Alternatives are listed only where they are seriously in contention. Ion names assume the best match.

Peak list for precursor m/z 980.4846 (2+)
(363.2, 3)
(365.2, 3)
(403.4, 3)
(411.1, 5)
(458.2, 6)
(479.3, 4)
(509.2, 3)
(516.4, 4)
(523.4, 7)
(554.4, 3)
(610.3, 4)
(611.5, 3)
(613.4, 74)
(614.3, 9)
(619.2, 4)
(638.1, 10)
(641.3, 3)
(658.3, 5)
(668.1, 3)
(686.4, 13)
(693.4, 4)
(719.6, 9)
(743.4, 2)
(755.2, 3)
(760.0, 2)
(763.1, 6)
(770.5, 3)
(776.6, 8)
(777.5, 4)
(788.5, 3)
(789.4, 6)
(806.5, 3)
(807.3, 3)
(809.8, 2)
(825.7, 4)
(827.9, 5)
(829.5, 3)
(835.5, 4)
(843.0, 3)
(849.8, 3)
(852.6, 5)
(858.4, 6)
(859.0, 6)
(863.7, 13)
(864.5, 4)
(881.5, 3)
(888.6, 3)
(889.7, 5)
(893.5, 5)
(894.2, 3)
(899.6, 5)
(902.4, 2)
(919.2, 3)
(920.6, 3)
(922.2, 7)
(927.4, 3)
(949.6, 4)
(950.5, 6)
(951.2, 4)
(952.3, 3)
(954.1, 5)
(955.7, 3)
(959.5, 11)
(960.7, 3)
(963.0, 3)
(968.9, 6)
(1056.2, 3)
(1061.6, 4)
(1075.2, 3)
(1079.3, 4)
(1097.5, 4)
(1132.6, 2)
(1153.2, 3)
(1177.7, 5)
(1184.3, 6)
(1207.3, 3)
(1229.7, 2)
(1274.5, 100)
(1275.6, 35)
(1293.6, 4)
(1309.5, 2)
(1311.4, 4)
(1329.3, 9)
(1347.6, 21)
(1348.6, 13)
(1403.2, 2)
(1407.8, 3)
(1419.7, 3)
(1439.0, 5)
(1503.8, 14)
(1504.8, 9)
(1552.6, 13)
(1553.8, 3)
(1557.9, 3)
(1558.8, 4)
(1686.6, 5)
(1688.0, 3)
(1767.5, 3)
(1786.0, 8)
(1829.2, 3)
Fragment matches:
y3+ 403.4
y4+ 516.4
y5+ 613.4
y6+ 776.6
y7+ 863.7
y10+ 1177.7
y11+ 1274.5
y11++ 638.1
y12++ 719.6
y13+ 1552.6
b4+ 523.4
b5+ 686.4
b9+ 1097.5
b11+ 1347.6
b13+ 1557.9
b15+ 1786.0
y12-H2O+ 1419.7
a5+ 658.3
y5+ isotope 614.3
y6+ isotope 777.5
y7+ isotope 864.5
y11+ isotope 1275.6
b11+ isotope 1348.6
y13+ isotope 1553.8
Proposed peptides:
  MLYDYPSVQSYPIEVR [0.99]
PTMs: none
Precursor mass error: +5.0 ppm
Intensity explained: 55%
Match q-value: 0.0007
Protein: Ubiquitin-like domain-containing protein (Tb09.160.0370, Q38G04)
Measured neutral mass: 1958.955 Da

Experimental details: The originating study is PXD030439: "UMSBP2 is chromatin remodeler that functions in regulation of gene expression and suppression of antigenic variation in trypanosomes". The biological material was derived from Trypanosoma brucei. Recorded for this sample: material: cell lysate; treatment: affinity pull-down with TbUMSBP2 bait; extract: high-salt eluate, SDS-PAGE gel band, tryptic digest. For digestion, trypsin was used. Spectra from LTQ Orbitrap, fragmentation method CID. Low-resolution MS/MS; allow 0.5 m/z on fragment masses.